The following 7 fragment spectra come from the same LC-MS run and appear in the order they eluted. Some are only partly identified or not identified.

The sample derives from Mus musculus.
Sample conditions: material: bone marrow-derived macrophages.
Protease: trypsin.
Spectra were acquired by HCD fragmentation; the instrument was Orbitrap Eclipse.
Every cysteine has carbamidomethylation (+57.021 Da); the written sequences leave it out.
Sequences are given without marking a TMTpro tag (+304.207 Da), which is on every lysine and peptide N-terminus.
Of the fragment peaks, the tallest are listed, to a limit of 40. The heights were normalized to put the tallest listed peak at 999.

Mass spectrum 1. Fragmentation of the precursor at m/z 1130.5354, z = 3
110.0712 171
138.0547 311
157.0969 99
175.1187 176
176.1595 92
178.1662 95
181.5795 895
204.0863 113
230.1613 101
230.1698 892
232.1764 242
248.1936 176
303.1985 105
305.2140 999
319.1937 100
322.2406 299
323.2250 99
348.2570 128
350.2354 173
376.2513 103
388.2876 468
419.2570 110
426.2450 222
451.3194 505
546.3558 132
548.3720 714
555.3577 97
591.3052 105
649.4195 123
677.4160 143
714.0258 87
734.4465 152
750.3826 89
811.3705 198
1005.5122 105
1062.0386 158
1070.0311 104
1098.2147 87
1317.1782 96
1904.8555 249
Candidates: not identified

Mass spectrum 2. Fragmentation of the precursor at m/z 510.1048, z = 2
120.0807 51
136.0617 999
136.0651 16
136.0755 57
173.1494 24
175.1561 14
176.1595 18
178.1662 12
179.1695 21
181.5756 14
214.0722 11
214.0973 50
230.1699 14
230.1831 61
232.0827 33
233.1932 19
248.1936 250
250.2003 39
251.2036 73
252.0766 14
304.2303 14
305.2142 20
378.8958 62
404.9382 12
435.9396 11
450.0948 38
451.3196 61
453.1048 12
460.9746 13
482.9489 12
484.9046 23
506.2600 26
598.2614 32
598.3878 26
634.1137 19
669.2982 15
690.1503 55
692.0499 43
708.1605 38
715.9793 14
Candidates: unassigned

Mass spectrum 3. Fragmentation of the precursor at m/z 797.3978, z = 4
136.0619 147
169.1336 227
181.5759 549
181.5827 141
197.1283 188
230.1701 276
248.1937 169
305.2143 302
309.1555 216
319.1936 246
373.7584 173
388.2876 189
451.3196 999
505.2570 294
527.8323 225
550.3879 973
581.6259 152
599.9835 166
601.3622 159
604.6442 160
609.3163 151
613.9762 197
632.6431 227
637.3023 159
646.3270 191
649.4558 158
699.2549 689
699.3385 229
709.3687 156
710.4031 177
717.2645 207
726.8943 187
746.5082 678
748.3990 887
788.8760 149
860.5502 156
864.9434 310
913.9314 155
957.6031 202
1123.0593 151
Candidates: none found

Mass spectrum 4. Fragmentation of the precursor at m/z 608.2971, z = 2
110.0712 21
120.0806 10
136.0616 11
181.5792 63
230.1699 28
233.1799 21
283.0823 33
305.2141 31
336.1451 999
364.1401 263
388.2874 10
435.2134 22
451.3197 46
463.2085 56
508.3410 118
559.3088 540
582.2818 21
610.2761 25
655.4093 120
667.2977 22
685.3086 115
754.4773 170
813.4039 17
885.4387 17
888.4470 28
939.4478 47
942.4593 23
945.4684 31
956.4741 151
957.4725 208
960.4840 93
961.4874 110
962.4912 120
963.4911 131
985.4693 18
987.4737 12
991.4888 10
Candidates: no reliable match

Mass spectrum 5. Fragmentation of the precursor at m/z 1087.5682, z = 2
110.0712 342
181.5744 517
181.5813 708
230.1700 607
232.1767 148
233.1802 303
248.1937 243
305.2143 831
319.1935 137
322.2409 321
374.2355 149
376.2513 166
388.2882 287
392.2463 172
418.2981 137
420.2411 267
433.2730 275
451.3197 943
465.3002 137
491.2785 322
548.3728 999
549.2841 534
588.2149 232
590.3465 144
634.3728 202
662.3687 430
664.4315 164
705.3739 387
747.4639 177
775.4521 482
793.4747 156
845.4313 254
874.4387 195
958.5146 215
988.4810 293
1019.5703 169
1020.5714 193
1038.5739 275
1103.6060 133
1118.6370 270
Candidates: {"ADVDAS[+79.9663]LPEVEGGVK": "good"}
Species: Mus musculus
Matched peaks:
* 451.32 = y1
* 664.43 = y4
* 793.47 = y5
* 1118.64 = y8
* 376.25 = b1
* 491.28 = b2
* 590.35 = b3
* 705.37 = b4
* 845.43 = b6-H3PO4
* 958.51 = b7-H3PO4
* 1038.57 = precursor-H3PO4++
* 305.21 = intact tag

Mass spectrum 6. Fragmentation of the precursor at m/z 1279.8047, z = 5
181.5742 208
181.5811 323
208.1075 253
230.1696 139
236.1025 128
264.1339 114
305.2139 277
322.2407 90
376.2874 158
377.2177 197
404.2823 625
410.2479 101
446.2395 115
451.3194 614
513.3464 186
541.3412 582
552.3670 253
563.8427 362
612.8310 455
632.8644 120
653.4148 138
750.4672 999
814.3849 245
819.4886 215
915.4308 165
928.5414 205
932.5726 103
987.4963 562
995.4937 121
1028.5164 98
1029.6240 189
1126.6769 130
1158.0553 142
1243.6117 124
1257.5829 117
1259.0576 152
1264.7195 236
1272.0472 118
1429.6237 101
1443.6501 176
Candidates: no reliable match

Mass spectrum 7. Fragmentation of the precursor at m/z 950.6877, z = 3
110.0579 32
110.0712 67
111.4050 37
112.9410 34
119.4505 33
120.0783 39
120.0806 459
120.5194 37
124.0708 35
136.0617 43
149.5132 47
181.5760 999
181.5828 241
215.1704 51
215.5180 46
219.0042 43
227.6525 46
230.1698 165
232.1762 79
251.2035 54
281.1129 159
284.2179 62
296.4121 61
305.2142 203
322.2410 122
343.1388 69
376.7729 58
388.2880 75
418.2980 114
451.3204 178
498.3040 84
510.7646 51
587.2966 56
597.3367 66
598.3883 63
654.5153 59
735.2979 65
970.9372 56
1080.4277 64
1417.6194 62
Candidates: no reliable match